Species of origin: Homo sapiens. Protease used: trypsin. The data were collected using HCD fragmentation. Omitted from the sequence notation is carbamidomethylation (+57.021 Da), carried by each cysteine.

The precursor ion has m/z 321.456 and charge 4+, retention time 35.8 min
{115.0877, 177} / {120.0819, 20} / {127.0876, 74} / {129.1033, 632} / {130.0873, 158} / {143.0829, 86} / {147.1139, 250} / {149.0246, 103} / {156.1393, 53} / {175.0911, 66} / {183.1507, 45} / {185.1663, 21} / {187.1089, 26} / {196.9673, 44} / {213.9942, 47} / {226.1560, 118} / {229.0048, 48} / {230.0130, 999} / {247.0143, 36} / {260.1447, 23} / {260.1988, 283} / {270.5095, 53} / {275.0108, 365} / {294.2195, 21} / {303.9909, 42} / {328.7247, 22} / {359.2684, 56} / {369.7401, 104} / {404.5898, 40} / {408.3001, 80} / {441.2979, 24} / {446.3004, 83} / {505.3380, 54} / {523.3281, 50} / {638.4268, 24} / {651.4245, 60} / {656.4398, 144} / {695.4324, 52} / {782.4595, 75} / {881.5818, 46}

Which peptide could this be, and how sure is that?
AAMKPKPLSVLK, 99%

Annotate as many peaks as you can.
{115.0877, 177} a2 / {120.0819, 20} unknown / {127.0876, 74} unknown / {129.1033, 632} y1-H2O / {130.0873, 158} y1-NH3 / {143.0829, 86} b2 / {147.1139, 250} y1 / {149.0246, 103} unknown / {156.1393, 53} unknown / {175.0911, 66} unknown / {183.1507, 45} unknown / {185.1663, 21} unknown / {187.1089, 26} unknown / {196.9673, 44} unknown / {213.9942, 47} unknown / {226.1560, 118} unknown / {229.0048, 48} unknown / {230.0130, 999} unknown / {247.0143, 36} unknown / {260.1447, 23} unknown / {260.1988, 283} y2 / {270.5095, 53} unknown / {275.0108, 365} unknown / {294.2195, 21} unknown / {303.9909, 42} unknown / {328.7247, 22} y6(2+) / {359.2684, 56} y3 / {369.7401, 104} unknown / {404.5898, 40} y11(3+) / {408.3001, 80} unknown / {441.2979, 24} y8(2+) / {446.3004, 83} y4 / {505.3380, 54} unknown / {523.3281, 50} int PKPLS / {638.4268, 24} y6-H2O / {651.4245, 60} unknown / {656.4398, 144} y6 / {695.4324, 52} unknown / {782.4595, 75} unknown / {881.5818, 46} y8

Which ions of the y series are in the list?
y1, y2, y3, y4, y6, y8 and y11.

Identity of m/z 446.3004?
m/z 446.3004 represents y4, namely the last 4 residues (SVLK), charge 1+.